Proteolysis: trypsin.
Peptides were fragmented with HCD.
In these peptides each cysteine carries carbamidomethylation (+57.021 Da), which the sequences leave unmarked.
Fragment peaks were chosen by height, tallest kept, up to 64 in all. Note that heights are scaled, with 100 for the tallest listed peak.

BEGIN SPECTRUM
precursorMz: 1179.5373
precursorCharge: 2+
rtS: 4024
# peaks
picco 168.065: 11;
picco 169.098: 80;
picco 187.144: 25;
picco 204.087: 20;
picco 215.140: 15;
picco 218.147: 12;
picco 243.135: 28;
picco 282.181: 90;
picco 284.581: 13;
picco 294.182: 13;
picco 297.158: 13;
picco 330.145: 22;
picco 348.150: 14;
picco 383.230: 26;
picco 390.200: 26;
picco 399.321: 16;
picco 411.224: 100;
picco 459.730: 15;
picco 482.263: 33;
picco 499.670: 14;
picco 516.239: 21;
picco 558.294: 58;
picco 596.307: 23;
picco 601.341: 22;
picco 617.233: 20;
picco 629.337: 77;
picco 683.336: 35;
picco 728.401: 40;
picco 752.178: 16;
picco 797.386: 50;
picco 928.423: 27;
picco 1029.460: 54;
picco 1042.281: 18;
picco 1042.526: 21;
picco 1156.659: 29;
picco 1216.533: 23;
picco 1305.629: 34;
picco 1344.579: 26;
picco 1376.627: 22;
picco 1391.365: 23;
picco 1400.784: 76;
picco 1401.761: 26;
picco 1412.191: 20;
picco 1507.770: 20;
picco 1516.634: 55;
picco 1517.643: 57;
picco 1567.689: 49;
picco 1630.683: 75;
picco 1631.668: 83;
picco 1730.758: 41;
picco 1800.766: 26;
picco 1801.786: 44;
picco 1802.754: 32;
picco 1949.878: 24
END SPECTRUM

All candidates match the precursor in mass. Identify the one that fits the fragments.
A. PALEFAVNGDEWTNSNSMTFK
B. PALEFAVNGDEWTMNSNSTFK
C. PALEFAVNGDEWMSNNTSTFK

B
Match counts for b and y ions: 13 for A, 17 for B and 13 for C.

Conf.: secure, 99%
Peak assignments:
b2 169.098
LE-CO internal 215.140
LE internal 243.135
b3 282.181
y2 294.182
a4 383.230
b4 411.224
y4 482.263
b5 558.294
y5 596.307
b6 629.337
y6 683.336
b7 728.401
y7 797.386
y8 928.423
y9 1029.460
y11 1344.579
y13 1516.634
y13 isotope 1517.643
y14 1630.683
y16 1800.766